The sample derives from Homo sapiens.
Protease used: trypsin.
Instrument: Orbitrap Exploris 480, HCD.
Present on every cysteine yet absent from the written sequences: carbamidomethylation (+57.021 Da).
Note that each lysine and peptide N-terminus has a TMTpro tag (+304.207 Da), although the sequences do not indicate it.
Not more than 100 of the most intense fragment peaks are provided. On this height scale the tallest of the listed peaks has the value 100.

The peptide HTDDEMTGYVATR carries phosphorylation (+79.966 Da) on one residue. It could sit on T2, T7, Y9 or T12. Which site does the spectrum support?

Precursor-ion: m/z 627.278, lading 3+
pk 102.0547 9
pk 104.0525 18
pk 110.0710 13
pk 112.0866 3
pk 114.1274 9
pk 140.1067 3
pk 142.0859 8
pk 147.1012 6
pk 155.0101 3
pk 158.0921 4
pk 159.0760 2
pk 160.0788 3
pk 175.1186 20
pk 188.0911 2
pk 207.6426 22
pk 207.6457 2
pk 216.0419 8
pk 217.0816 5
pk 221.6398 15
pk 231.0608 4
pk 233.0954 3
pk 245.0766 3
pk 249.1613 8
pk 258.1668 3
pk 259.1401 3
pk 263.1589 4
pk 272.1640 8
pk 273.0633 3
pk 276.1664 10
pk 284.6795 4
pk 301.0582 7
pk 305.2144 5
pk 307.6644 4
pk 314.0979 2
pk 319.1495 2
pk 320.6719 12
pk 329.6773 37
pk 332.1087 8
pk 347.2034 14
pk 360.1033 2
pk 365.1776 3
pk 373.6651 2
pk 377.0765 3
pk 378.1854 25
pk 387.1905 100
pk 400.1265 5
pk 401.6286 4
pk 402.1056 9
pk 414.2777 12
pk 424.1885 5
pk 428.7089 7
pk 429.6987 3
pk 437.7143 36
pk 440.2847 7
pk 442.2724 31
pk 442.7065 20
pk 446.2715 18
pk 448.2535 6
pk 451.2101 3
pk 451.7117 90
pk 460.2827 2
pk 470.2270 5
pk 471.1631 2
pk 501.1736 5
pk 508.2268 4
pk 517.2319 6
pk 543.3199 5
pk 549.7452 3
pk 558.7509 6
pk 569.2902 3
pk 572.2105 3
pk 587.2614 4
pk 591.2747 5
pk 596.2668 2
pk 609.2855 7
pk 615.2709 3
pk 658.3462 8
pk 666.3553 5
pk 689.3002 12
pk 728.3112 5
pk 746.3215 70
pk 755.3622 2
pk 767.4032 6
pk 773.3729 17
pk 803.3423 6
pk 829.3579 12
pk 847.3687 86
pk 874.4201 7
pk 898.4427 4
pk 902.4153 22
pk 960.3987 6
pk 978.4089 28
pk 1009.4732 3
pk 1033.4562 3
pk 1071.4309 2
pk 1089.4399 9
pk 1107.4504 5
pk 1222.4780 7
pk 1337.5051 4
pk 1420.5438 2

Take b8²⁺ at 596.2668, y5 at 689.3002 and y6 at 746.3215: this evidence fits Y9 and not T7. The evidence from y2 at 276.1664, y3 at 347.2034 and y4 at 446.2715 fits Y9 and not T12. Modification at Y9 explains b4²⁺ at 387.1905, b5²⁺ at 451.7117 and y7 at 847.3687; modification at T2 does not. Site = Y9; peptide = HTDDEMTGY[Phospho]VATR.

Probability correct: 99%
Annotated peaks:
ion	m/z
immonium E	102.0547
immonium M	104.0525
immonium H	110.0710
immonium R-NH3	112.0866
y1-NH3	158.0921
int(TG)	159.0760
y1	175.1186
immonium Y(ph)	216.0419
int(TD)	217.0816
b1²⁺	221.6398
int(DD)	231.0608
int(MT)	233.0954
int(DE)	245.0766
y2-NH3	259.1401
b2-H2O²⁺	263.1589
b2²⁺	272.1640
int(GY[Phospho]-CO)	273.0633
y2	276.1664
int(GY[Phospho])	301.0582
whole tag	305.2144
int(TDD-H2O)	314.0979
b3-H2O²⁺	320.6719
b3²⁺	329.6773
int(TDD)	332.1087
y3	347.2034
int(DDE)	360.1033
y6²⁺	373.6651
b4-H2O²⁺	378.1854
b4²⁺	387.1905
int(GY[Phospho]V)	400.1265
int(TGY[Phospho])	402.1056
a1	414.2777
y7²⁺	424.1885
b1	442.2724
b5-H2O²⁺	442.7065
y4	446.2715
b5²⁺	451.7117
int(GY[Phospho]VA)	471.1631
int(TGY[Phospho]V)	501.1736
b6-H2O²⁺	508.2268
b6²⁺	517.2319
b2	543.3199
b7-H2O²⁺	558.7509
b8-H2O²⁺	587.2614
b8²⁺	596.2668
b3	658.3462
y5	689.3002
y6-H2O	728.3112
y6	746.3215
b4-H2O	755.3622
b4	773.3729
y7-H2O	829.3579
y7	847.3687
a5	874.4201
b5	902.4153
y8-H2O	960.3987
y8	978.4089
b6	1033.4562
y9-H2O	1089.4399
y9	1107.4504
y10	1222.4780
y11	1337.5051
y12-H2O	1420.5438